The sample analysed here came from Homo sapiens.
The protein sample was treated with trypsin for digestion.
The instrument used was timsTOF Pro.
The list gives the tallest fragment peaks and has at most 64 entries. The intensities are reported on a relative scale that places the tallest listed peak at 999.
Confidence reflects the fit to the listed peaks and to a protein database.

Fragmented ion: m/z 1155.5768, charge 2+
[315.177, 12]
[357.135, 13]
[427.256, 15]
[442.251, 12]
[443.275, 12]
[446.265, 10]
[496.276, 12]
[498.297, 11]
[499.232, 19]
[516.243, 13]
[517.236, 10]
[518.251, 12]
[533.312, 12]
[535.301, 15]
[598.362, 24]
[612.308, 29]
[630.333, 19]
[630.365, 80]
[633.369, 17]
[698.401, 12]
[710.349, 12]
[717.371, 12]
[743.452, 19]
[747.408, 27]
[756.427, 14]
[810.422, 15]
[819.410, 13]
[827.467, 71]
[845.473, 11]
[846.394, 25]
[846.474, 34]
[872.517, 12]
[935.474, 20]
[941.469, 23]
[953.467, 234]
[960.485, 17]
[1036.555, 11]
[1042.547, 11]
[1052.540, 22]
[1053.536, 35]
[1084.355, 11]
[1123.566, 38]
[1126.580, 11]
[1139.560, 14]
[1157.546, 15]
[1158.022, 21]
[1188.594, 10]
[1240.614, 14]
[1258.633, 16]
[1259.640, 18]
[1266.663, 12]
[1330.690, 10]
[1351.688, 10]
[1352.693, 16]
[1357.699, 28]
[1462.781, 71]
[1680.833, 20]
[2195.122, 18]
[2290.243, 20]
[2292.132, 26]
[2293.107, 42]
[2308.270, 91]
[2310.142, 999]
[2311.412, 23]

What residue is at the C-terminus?
Residue: arginine (R).

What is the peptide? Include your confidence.
WTQTLSELDLAVPFC[Propionamide]VNFR (confidence 99%)

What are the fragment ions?
535.30 y4
953.47 y7
1052.54 y8
1123.57 y9
1351.69 y11
1680.83 y14
517.24 b4
630.33 b5
717.37 b6
846.39 b7
1258.63 b11
1357.70 b12
1053.54 y18-H2O^2
499.23 b4-H2O
612.31 b5-H2O
941.47 b8-H2O
1240.61 b11-H2O
1259.64 b11 13C
1352.69 y11 13C
Likely co-fragmented peptide: VLVDVATFPVYTMGAIPIVC[Propionamide]K [z=2] - b4 427.26, y4 533.31, y5 630.37, y6 743.45, b8 845.47, y11 1266.66, y13 1462.78